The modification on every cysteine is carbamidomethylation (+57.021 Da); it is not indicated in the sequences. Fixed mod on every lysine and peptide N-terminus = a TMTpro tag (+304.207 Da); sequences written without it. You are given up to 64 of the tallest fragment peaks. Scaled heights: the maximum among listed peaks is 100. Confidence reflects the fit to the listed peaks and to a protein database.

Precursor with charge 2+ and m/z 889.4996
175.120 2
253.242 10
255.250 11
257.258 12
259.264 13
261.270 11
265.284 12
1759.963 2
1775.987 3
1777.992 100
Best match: ATSPSTLVSTGPISR - low, 60%
Fragment matches: 175.120 y1 +R, 1777.992 precursor

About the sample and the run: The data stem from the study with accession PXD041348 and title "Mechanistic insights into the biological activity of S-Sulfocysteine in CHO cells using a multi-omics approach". Derived from Cricetulus griseus. Experimental condition: run type: fraction series; strain: CHO-K1 GS; material: cells; extract: tryptic peptides, high pH reversed-phase fraction; fraction: fraction 3. Cleaved with trypsin. The instrument was timsTOF Pro.